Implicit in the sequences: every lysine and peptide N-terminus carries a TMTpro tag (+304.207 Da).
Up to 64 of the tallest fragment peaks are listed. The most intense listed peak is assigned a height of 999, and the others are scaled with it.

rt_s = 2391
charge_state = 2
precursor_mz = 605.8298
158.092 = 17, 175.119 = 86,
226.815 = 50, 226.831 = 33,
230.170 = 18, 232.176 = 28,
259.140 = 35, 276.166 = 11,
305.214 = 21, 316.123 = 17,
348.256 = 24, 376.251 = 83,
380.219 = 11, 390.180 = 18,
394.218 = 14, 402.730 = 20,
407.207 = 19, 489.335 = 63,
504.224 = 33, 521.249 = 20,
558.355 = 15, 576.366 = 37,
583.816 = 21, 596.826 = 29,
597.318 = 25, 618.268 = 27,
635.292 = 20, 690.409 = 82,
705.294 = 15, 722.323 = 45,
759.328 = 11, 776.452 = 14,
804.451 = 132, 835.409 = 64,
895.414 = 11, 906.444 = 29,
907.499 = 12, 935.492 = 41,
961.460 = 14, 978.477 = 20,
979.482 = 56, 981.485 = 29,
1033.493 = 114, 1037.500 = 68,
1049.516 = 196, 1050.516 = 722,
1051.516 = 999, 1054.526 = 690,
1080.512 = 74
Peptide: ALSNNMTR
ID confidence: 0.99
Other candidates: none found
Molecular formula: C43[13C]7H88N14[15N]2O16S | Calculated mass: 1209.6460 Da | Mass error: -0.8 ppm
Labelled peaks: 158.092 y1-NH3; 175.119 y1; 259.140 y2-NH3; 276.166 y2; 305.214 intact tag; 316.123 internal SNN; 348.256 a1; 376.251 b1; 390.180 y3-NH3; 407.207 y3; 489.335 b2; 504.224 y4-NH3; 521.249 y4; 558.355 b3-H2O; 576.366 b3; 596.826 precursor-H2O^2+; 597.318 precursor-NH3^2+; 618.268 y5-NH3; 635.292 y5; 690.409 b4; 705.294 y6-NH3; 722.323 y6; 776.452 a5; 804.451 b5; 835.409 y7; 907.499 a6; 935.492 b6

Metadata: Digestion protease: trypsin. Data were collected on Orbitrap Fusion Lumos.